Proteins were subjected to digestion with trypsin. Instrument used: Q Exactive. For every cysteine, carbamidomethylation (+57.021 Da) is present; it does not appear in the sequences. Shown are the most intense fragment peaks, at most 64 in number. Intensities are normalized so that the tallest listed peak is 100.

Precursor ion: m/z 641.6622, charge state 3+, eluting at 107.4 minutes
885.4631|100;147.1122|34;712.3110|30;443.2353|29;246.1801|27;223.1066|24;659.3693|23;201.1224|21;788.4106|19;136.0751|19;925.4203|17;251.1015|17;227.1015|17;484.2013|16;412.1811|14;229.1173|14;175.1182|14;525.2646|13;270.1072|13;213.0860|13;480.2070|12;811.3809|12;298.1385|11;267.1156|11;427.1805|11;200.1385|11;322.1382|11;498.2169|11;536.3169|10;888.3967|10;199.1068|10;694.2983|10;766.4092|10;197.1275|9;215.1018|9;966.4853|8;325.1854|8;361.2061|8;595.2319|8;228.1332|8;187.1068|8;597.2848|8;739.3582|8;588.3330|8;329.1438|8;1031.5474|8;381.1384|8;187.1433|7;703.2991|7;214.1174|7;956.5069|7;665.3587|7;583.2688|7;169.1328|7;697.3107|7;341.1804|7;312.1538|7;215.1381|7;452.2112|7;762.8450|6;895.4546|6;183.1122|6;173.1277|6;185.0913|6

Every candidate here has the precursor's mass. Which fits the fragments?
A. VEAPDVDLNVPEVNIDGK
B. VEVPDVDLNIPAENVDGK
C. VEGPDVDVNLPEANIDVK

It's C: VEGPDVDVNLPEANIDVK. A count of matched b and y ions gives 2 for A, 2 for B and 14 for C.

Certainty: 99%
Assignments: [(147.1122, "y1"), (185.0913, "internal PD-CO"), (187.1068, "internal DV-CO"), (199.1068, "internal PE-CO"), (200.1385, "internal NL-CO"), (201.1224, "a2"), (213.0860, "internal PD"), (214.1174, "internal VN"), (215.1018, "internal DV"), (227.1015, "internal PE"), (228.1332, "internal NL"), (229.1173, "b2"), (246.1801, "y2"), (270.1072, "internal GPD"), (298.1385, "internal PEA"), (312.1538, "internal PDV"), (325.1854, "internal NLP"), (329.1438, "internal DVN"), (361.2061, "y3"), (412.1811, "internal PEAN"), (427.1805, "internal PDVD"), (443.2353, "y8++"), (480.2070, "b5-H2O"), (498.2169, "b5"), (525.2646, "internal PEANI"), (588.3330, "y5"), (597.2848, "b6"), (659.3693, "y6"), (694.2983, "b7-H2O"), (712.3110, "b7"), (788.4106, "y7"), (811.3809, "b8"), (885.4631, "y8"), (925.4203, "b9")]